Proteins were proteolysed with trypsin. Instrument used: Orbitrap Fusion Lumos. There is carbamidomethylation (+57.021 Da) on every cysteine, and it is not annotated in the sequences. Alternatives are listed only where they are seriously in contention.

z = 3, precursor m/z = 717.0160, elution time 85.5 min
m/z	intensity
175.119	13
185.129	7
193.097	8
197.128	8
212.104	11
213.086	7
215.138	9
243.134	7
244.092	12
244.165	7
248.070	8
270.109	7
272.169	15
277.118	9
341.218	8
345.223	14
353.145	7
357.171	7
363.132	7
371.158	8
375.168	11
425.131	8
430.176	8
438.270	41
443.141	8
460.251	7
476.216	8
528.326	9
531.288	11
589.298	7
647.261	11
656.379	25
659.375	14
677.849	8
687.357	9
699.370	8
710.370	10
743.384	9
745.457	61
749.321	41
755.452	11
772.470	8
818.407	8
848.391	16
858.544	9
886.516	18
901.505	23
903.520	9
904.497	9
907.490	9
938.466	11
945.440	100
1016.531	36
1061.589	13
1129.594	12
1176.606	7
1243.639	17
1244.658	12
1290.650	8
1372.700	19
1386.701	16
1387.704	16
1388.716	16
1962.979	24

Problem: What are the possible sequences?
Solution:
  TNM(+15.99)LLQLDGTTPVCEDIGR (confidence 99%)

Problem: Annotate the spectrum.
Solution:
mz,ion
175.12,y1
345.22,y3
363.13,b3
375.17,y6++
460.25,y4
476.22,b4
589.30,b5
749.32,y6
848.39,y7
945.44,y8